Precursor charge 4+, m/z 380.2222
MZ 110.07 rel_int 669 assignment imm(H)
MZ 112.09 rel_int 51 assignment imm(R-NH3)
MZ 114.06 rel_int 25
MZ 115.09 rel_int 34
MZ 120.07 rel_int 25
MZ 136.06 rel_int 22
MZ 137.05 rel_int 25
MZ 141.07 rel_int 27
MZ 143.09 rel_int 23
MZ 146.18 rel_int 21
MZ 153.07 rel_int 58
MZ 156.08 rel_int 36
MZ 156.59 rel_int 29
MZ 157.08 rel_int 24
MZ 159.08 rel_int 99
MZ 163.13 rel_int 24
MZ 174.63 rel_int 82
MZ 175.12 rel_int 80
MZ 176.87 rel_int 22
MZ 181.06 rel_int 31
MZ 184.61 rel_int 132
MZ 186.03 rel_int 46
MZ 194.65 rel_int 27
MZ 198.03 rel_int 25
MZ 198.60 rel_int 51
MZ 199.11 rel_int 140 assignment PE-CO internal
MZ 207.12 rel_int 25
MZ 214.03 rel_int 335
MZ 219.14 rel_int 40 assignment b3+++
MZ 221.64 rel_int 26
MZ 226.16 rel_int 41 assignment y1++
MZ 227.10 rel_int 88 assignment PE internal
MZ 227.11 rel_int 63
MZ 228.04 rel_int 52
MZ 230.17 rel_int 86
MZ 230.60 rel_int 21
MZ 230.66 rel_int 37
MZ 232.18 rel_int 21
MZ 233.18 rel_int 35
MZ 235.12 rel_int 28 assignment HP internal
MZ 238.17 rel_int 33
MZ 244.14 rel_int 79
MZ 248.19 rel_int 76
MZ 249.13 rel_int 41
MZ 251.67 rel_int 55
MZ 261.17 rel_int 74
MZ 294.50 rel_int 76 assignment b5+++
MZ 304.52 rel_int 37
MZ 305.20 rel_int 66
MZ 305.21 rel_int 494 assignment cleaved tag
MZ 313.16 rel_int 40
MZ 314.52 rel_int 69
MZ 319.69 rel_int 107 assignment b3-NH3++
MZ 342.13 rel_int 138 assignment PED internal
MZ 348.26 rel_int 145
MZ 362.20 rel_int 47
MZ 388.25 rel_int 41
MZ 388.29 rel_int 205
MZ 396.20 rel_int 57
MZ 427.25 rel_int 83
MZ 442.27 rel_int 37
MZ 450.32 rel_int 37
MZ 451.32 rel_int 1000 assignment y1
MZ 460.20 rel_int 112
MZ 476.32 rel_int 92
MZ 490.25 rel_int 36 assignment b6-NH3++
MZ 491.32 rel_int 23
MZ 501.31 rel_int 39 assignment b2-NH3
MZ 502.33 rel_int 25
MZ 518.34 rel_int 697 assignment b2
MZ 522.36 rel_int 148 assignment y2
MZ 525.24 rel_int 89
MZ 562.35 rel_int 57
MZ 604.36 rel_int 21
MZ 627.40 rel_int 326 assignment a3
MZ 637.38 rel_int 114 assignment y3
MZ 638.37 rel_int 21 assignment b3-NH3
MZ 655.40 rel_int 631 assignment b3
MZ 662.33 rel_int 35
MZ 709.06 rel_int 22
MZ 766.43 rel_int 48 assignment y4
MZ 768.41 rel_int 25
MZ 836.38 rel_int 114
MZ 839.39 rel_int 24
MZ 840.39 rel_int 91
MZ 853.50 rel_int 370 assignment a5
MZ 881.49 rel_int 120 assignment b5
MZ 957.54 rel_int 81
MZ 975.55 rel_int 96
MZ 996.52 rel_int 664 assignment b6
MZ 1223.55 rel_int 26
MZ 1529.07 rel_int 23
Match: (tmtpro)-GRHPEDAK(tmtpro) (confidence 99%)
Mods: a TMTpro tag on the N-terminus and a TMTpro tag on K8
Theoretical neutral mass: 1516.8607 Da
Cleavages seen: 6 of 7
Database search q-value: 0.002
Organism: Rattus norvegicus
Order taken from the database: G1-R2

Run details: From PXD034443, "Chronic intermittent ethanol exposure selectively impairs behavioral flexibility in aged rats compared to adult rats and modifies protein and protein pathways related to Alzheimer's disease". Source organism: Rattus norvegicus. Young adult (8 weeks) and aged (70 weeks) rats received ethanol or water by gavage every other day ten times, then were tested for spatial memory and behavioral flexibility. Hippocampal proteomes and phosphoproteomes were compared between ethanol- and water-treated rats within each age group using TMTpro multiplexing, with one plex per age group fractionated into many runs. Recorded for this sample: material: hippocampus; time: aged (70 weeks old at start); extract: phosphopeptide enrichment; tmt mix: ethanol gavage and water gavage rats; fraction: 11. Cleaved with trypsin. The experiment used Q Exactive HF as its mass spectrometer.